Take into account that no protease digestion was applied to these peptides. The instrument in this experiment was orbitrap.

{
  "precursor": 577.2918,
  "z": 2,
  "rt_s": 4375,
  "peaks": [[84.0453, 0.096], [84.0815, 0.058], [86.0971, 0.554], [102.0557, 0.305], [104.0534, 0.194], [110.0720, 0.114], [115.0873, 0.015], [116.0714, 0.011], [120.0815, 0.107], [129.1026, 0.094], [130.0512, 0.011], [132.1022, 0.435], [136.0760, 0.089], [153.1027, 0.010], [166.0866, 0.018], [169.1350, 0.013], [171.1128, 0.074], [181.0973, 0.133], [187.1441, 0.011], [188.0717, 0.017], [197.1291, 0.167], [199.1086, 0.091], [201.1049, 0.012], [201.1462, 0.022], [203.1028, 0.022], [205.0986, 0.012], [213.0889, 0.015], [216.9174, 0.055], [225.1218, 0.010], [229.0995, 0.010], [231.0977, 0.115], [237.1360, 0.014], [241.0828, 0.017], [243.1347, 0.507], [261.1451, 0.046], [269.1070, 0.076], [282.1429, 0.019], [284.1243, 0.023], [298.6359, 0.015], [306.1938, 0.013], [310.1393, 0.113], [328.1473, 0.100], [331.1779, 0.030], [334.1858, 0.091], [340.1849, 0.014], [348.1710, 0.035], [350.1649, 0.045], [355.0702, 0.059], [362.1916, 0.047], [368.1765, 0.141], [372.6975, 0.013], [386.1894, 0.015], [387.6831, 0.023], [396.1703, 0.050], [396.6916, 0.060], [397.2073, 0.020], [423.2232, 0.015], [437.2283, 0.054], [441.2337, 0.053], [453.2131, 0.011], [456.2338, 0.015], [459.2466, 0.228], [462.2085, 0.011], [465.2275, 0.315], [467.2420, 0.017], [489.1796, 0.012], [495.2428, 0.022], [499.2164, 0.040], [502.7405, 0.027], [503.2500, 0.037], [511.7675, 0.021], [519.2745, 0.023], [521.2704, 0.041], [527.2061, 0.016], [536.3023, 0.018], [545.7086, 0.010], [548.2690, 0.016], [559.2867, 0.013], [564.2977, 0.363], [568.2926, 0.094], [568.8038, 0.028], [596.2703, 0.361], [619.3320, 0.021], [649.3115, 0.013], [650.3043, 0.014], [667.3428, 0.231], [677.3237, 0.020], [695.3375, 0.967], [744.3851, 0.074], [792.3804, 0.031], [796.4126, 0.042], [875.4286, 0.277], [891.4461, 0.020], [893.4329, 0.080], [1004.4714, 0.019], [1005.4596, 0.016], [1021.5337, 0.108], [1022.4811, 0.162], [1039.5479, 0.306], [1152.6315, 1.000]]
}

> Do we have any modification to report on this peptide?
No.

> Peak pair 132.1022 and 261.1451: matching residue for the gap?
That is a gap of 129.0429, so it matches glutamate (E) (residue mass 129.0426).

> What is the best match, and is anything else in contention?
MPVHMVPTEL
Reliability: secure, 99%

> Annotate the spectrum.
{"84.0453": "E-H2O immonium", "86.0971": "L/I immonium", "102.0557": "E immonium", "104.0534": "M immonium", "110.0720": "H immonium", "132.1022": "y1", "169.1350": "internal PV-CO", "171.1128": "internal PT-CO", "181.0973": "internal PT-H2O", "197.1291": "internal PV", "199.1086": "internal PT", "201.1049": "a2", "203.1028": "internal TE-CO", "213.0889": "internal TE-H2O", "229.0995": "b2", "231.0977": "internal TE", "237.1360": "internal VH", "243.1347": "y2-H2O", "261.1451": "y2", "269.1070": "internal HM", "298.6359": "b5++", "310.1393": "internal PTE-H2O", "328.1473": "internal PTE", "334.1858": "internal PVH", "348.1710": "b6++", "362.1916": "y3", "368.1765": "internal VHM", "396.6916": "b7++", "441.2337": "y4-H2O", "459.2466": "y4", "465.2275": "b4", "467.2420": "internal VHMV", "502.7405": "b9-H2O++", "511.7675": "y9++", "564.2977": "internal PVHMV", "568.2926": "precursor-H2O++", "596.2703": "b5", "667.3428": "a6", "677.3237": "b6-H2O", "695.3375": "b6", "792.3804": "b7", "875.4286": "b8-H2O", "893.4329": "b8", "1004.4714": "b9-H2O", "1022.4811": "b9"}

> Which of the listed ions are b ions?
b2, b4, b5, b6, b7, b8 and b9.

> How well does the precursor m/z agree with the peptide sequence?
The mass error is +1.7 ppm, as the calculated m/z is 577.2908.

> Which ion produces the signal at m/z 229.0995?
The peak at m/z 229.0995 is assigned to b2, which represents the first 2 residues (MP), charge 1+.